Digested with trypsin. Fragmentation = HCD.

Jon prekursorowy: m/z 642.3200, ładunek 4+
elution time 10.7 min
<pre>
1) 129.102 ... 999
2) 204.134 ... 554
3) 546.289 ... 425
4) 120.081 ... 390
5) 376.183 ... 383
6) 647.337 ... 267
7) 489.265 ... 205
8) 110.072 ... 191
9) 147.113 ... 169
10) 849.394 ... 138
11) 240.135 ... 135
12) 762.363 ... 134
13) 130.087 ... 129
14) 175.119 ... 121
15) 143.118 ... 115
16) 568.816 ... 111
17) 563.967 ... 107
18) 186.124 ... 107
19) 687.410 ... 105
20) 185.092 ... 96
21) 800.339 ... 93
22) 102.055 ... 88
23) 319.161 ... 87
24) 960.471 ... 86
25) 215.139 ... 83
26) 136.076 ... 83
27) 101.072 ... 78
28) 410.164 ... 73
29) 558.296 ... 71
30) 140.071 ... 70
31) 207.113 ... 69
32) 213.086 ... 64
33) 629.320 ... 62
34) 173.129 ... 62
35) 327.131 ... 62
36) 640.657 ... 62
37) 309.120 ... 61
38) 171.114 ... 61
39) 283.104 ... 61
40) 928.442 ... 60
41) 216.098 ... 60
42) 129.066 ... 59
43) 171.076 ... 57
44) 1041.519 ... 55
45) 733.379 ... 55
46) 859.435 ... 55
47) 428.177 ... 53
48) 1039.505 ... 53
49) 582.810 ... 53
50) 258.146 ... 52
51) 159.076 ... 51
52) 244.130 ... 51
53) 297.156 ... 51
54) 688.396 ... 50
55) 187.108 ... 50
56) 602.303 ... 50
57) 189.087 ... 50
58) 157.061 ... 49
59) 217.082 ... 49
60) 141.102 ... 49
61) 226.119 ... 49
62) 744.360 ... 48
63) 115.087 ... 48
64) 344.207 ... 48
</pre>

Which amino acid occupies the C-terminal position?
Residue: lysine (K).

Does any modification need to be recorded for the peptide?
Modified: yes (cyclisation to pyroglutamate on the N-terminus).

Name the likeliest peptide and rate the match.
[-17.0265]-QTNTDKEKIKEKGSFSDTGLGDGK, 99%

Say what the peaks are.
101.072 [imm. Q], 102.055 [imm. E], 120.081 [imm. F], 129.102 [y1-H2O+], 130.087 [y1-NH3+], 143.118 [internal GL-CO], 147.113 [y1+], 159.076 [internal TG], 171.114 [internal GL], 185.092 [a2+], 186.124 [y2-H2O+], 187.108 [y2-NH3+], 189.087 [internal TD-CO], 204.134 [y2+], 213.086 [b2+], 216.098 [internal TN], 217.082 [internal TD], 240.135 [internal KE-H2O], 244.130 [internal DK], 258.146 [internal KE], 309.120 [b3-H2O+], 319.161 [y3+], 327.131 [b3+], 376.183 [y4+], 410.164 [b4-H2O+], 428.177 [b4+], 489.265 [y5+], 546.289 [y6+], 602.303 [b16+++], 629.320 [y7-H2O+], 640.657 [b17+++], 647.337 [y7+], 733.379 [b13-H2O++], 744.360 [y8-H2O+], 762.363 [y8+], 800.339 [b7+], 849.394 [y9+], 859.435 [b15++], 928.442 [b8+], 960.471 [b17++], 1039.505 [b19++], 1041.519 [b9+]